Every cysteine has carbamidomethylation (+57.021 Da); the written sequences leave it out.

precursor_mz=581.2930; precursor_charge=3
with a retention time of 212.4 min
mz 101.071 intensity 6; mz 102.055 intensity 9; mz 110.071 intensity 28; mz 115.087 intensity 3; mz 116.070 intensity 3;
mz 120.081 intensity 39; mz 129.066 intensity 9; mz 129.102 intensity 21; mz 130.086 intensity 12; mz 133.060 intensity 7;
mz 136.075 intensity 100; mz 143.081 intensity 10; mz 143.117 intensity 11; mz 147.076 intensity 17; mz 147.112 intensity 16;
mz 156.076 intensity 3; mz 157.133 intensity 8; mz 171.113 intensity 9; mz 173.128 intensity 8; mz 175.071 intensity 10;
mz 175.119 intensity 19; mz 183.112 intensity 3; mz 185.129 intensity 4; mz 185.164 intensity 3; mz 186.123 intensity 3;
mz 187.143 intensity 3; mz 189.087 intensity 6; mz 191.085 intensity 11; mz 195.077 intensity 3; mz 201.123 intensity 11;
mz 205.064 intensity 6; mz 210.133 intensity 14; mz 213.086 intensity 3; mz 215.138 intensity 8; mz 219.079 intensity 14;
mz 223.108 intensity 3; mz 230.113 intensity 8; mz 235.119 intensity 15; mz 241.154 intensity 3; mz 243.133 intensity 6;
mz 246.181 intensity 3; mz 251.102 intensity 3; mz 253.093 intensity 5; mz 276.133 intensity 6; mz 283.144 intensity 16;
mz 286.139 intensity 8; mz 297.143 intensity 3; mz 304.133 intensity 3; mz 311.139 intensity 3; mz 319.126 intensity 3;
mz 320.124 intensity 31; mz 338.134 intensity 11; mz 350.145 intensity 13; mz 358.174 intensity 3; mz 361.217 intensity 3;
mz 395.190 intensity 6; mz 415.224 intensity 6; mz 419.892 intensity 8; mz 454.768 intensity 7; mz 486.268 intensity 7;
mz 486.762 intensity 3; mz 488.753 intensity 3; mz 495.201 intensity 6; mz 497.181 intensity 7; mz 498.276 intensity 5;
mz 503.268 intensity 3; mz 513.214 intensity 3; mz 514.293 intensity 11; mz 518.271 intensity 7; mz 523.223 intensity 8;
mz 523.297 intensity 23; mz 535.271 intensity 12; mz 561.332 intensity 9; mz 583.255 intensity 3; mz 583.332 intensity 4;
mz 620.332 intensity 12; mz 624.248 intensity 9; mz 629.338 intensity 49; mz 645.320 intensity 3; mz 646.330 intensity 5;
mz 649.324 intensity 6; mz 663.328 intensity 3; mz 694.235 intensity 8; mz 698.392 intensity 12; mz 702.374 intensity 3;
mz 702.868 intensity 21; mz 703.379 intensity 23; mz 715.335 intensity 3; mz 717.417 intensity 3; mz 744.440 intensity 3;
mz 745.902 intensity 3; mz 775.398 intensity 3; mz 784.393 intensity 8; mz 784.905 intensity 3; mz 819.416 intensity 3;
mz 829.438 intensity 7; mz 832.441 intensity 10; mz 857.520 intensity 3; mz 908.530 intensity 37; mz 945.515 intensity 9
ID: SSYFPDHPLHSISVR 0.99
Mods: none; Elemental formula: C79H116N22O23; Calculated monoisotopic mass: 1740.8584 Da; Error: -0.7 ppm; Bond coverage: 9 of 14; Observed mass: 1740.857 Da
Peaks accounted for: 175.119 y1, 361.217 y3, 561.332 y5, 698.392 y6, 908.530 y8, 454.768 y8^2, 523.297 y9^2, 629.338 y11^2, 702.868 y12^2, 175.071 b2, 338.134 b3, 514.293 y9-18^2, 620.332 y11-18^2, 775.398 y13-18^2, 320.124 b3-18, 147.076 a2, 173.128 int SI-28, 183.112 int SI-18, 201.123 int SI, 213.086 int PD, 223.108 int SY-28, 235.119 int HP, 251.102 int SY, 253.093 int DH, 283.144 int YF-28, 311.139 int YF, 350.145 int PDH, 110.071 imm(H), 120.081 imm(F), 136.075 imm(Y)

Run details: The biological source of the sample is Homo sapiens. Experimental condition: extract: multidrug inhibitor bead kinase enrichment; method: 2 m monolithic silica-C18 column, Q Exactive. Fragmentation used: HCD.